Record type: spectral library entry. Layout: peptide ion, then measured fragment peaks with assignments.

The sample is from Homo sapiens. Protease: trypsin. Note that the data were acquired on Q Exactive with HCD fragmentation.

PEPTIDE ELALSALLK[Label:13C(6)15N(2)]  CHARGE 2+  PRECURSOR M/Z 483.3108
120.081 [100]
539.366 [31] <y5>
215.140 [27] <a2>
313.156 [26]
723.488 [20] <y7>
197.129 [16]
272.161 [13] <ALS internal>
652.452 [12] <y6>
268.212 [11] <y2>
155.128 [10] <y1>
219.150 [9]
137.116 [9] <y1-H2O>
143.118 [9]
157.134 [8]
171.113 [8]
452.331 [7] <y4>
225.124 [7] <b2-H2O>
137.106 [7]
136.076 [7]
233.165 [6]
718.417 [6]
201.123 [5]
185.129 [5]
166.086 [5]
343.199 [5] <ALSA internal>
243.135 [5] <b2>
456.279 [5]
385.246 [5] <LALS internal>
328.188 [5]
273.161 [4]
325.187 [4]
254.151 [4] <ALS-H2O internal>
102.055 [4] <a1>
159.092 [4]
381.296 [4] <y3>
357.248 [3]
247.145 [3]
191.119 [3]
110.072 [3]
120.073 [3]
147.113 [3]
334.141 [3]
296.160 [3] <b3-H2O>
605.336 [3]
229.119 [3]
268.166 [2]
250.201 [2] <y2-H2O>
129.067 [2]
391.239 [2]
405.270 [2]
237.124 [2]
490.300 [2]
809.402 [2]
318.180 [2]
376.187 [2]
438.276 [2]
120.088 [2]
539.283 [2]
141.066 [2]
199.182 [2]
490.203 [2]
925.199 [2]
278.155 [2]
103.055 [2]
Confidence in the match: confident, 99%